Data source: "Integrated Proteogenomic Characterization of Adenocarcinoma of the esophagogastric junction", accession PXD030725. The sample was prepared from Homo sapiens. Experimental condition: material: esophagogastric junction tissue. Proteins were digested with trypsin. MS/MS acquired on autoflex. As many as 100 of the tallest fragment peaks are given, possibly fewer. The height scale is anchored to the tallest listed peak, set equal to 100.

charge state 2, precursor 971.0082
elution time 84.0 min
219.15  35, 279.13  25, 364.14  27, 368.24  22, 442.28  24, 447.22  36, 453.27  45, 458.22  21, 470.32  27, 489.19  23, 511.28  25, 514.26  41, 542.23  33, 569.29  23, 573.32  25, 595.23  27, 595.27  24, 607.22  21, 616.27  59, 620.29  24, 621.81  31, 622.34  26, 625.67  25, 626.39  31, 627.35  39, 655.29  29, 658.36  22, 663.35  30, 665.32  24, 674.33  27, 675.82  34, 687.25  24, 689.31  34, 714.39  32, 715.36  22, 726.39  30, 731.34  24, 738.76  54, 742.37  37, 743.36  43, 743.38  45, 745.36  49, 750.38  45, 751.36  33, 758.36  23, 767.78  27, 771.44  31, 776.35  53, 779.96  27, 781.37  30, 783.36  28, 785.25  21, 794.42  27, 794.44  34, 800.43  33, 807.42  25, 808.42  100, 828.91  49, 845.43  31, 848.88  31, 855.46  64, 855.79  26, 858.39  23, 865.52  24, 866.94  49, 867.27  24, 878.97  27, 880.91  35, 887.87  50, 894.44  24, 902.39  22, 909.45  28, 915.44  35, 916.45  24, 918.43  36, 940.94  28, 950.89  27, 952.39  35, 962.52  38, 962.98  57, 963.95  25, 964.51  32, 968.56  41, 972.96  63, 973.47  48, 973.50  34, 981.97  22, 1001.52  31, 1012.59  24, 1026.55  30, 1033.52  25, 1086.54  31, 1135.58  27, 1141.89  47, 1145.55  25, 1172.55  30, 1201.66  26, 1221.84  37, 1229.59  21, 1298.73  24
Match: VLDPSMVILEVAC(cam)EPIR
Match confidence: probable, 90%
PTMs: carbamidomethylation on C13
Elemental formula: C85H145N21O26S2
Calculated mass: 1940.0111 Da
Mass error: -4.8 ppm
Order taken from the database: V1-D3, P4-M6, E10-V11, C13-R17
Labelled peaks: 674.33: y5+ | 742.37: b7+ | 745.36: y6+ | 750.38: y13-NH3++ | 807.42: y14++ | 855.46: b8+ | 968.56: b9+ | 973.47: y8+ | 1086.54: y9+ | 1298.73: y11+